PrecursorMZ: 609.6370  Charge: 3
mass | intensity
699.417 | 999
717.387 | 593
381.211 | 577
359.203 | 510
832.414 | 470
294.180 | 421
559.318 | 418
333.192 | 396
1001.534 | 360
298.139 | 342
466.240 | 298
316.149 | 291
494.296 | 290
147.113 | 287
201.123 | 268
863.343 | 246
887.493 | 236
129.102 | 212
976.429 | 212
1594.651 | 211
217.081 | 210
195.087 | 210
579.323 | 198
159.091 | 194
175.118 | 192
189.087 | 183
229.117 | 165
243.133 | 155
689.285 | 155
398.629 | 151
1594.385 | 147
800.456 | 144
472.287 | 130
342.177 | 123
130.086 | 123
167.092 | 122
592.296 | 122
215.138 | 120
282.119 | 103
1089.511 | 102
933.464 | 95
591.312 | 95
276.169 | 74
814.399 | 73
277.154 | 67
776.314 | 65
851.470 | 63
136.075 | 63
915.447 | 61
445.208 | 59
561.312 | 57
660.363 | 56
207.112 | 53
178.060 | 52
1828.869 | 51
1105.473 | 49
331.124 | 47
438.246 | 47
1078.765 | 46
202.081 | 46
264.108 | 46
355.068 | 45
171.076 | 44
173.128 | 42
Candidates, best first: {"GHSLALSNNTDGTSIPSR": "99%"}
Elemental formula: C74H123N25O29
Theoretical neutral mass: 1825.8919 Da
Mass error: -1.5 ppm
Matched intensity: 32%
Backbone bonds with an ion: 12 of 17
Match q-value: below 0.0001
Neutral mass: 1825.889 Da
Peak assignments:
* 167.092 = a2
* 175.118 = y1
* 195.087 = b2
* 264.108 = b3-H2O
* 282.119 = b3
* 331.124 = internal-NTD
* 342.177 = y3-NH3
* 359.203 = y3
* 438.246 = a5
* 466.240 = b5
* 472.287 = y4
* 559.318 = y5
* 561.312 = b6-H2O
* 579.323 = b6
* 660.363 = y6
* 717.387 = y7
* 814.399 = y8-H2O
* 832.414 = y8
* 915.447 = y9-H2O
* 933.464 = y9

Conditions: The sample was sourced from Schistosoma mansoni. Experimental condition: material: esophageal fragment of adult worm; time: adult, 45 days after mouse infection. Enzyme: trypsin. Run on Q Exactive HF.